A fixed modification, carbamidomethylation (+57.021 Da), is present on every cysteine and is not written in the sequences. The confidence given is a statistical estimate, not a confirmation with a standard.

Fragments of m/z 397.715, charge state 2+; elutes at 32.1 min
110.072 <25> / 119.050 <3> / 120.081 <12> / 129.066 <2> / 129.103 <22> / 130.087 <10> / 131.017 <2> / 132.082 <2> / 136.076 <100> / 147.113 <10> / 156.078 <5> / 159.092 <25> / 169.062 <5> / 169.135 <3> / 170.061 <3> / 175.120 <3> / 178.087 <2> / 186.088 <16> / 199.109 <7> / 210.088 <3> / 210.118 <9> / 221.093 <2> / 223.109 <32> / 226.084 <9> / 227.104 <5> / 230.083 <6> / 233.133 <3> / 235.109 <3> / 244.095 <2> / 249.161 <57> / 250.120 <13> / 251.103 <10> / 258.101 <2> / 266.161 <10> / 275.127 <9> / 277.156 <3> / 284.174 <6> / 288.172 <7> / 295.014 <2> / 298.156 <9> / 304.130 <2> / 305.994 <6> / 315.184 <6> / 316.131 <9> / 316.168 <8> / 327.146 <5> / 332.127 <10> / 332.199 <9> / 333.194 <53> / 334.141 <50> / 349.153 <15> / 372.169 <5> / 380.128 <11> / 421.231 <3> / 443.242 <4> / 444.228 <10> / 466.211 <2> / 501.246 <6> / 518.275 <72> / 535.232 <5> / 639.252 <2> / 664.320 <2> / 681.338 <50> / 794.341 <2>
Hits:
1) LYGQWK (confidence 0.90)
Molecular formula: C39H55N9O9 | Calculated monoisotopic mass: 793.4123 Da | Backbone bonds with an ion: 4 of 5 | Protein: THO complex subunit 2 (THOC2, Q8NI27) | Organism: Homo sapiens | Measured neutral mass: 793.415 Da | Residues whose order the peaks leave open: G3-Q4
Fragment ions: 147.113 (y1), 333.194 (y2), 518.275 (y4), 681.338 (y5), 277.156 (b2), 129.103 (y1-H2O), 130.087 (y1-NH3), 315.184 (y2-H2O), 443.242 (y3-H2O), 501.246 (y4-NH3), 316.168 (b3-H2O), 444.228 (b4-H2O), 249.161 (a2), 186.088 (GQ internal), 221.093 (YG internal), 349.153 (YGQ internal), 372.169 (GQW internal), 535.232 (YGQW internal), 136.076 (imm. Y), 159.092 (imm. W)

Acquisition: Species sampled: Homo sapiens. Digestion: trypsin. The fragmentation method was HCD.